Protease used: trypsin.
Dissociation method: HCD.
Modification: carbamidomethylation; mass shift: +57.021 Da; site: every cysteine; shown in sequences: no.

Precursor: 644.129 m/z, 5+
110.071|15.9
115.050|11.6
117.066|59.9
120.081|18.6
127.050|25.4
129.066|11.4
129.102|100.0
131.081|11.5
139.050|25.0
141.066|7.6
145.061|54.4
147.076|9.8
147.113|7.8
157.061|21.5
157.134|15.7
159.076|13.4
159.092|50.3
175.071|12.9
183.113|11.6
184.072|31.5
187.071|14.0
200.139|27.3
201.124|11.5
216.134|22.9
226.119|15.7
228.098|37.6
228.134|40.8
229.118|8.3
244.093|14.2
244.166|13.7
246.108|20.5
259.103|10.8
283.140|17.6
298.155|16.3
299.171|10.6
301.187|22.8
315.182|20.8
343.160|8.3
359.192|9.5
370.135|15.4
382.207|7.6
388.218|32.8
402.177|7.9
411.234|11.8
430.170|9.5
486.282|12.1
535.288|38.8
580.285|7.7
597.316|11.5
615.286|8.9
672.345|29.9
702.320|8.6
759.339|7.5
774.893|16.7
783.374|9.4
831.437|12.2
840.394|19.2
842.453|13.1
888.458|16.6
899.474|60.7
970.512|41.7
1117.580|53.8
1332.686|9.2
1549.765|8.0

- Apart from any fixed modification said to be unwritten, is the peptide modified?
  No reportable modification.

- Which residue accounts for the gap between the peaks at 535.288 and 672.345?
  A difference of 137.057 is observed; it matches histidine (H), residue mass 137.059.

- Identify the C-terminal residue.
  Lysine, written K.

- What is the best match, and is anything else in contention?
  GSGGEWKGPQVSSALNLDTSKFAGGLHFSGPK, confident, 99%

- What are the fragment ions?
  - y1 +K, 147.113
- y2 +P, 244.166
- y3 +G, 301.187
- y4 +S, 388.218
- y5 +F, 535.288
- y6 +H, 672.345
- y8 +GL, 842.453
- y9 +G, 899.474
- y10 +A, 970.512
- y11 +F, 1117.580
- y15 2+, 774.893
- y16 2+ +L, 831.437
- y17 2+ +N, 888.458
- b2 +GS, 145.061
- b4 +GG, 259.103
- b7 +EWK, 702.320
- b8 +G, 759.339
- y1-H2O, 129.102
- b2-H2O, 127.050
- b3-H2O, 184.072
- b5-H2O, 370.135
- a2, 117.066
- int(GG), 115.050
- int(AG), 129.066
- int(SA-CO), 131.081
- int(SA-H2O), 141.066
- int(SS-CO), 147.076
- int(SS-H2O), 157.061
- int(SA), 159.076
- int(SS), 175.071
- int(GE), 187.071
- int(QV-CO), 200.139
- int(LD-CO), 201.124
- int(SK), 216.134
- int(PQ), 226.119
- int(SSA-H2O), 228.098
- int(QV), 228.134
- int(LD), 229.118
- int(GGE), 244.093
- int(SSA), 246.108
- int(GPQ), 283.140
- int(ALN), 299.171
- int(WK), 315.182
- int(NLD), 343.160
- int(SSAL), 359.192
- int(GPQV), 382.207
- int(KGPQ), 411.234
- int(GGEW), 430.170
- imm(H), 110.071
- imm(F), 120.081
- imm(W), 159.092

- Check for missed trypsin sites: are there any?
  Cleavage was missed after K7 and K21, for a total of 2.

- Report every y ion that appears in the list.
  y1, y2, y3, y4, y5, y6, y8, y9, y10, y11, y15, y16 and y17.

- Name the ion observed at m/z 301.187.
  m/z 301.187 is labelled y3, which refers to the last 3 residues (GPK), charge 1+.

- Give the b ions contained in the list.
  b2, b4, b7 and b8.